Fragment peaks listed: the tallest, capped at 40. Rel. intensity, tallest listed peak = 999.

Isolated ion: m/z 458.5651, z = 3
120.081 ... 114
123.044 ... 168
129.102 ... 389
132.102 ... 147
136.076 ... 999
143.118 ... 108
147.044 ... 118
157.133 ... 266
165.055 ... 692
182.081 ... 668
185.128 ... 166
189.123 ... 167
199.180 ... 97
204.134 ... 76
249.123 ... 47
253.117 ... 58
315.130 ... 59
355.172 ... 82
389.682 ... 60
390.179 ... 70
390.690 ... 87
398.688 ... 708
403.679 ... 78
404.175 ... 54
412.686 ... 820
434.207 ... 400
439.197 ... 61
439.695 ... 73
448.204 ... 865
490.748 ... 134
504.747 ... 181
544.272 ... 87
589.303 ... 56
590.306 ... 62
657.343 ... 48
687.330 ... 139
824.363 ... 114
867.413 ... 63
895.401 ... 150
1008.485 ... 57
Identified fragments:
ion	m/z
y1 +Y	182.081
y2 +A	253.117
b7	824.363
b7++	412.686
b8 +A	895.401
b8++	448.204
b9 +L	1008.485
b9++	504.747
b7-H2O++	403.679
b7-NH3++	404.175
b8-H2O++	439.197
b8-NH3++	439.695
int(AL-CO)	157.133
int(AL)	185.128
imm(Y)	136.076
Top candidate: DGQTREHALLAY
Confidence: 90%
PTMs: none
Precursor error: -0.0 ppm
Matched intensity: 52%
Cleavages seen: 5 of 11
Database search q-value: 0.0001
Observed mass: 1372.673 Da
Peptide ends: one end was not made by the enzyme
Residues whose order the peaks leave open: D1-H7

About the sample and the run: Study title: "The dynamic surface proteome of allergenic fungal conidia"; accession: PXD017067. Recorded for this sample: organism: Alternaria alternata; material: resting conidia. enzyme=trypsin. MS/MS acquired on Q Exactive.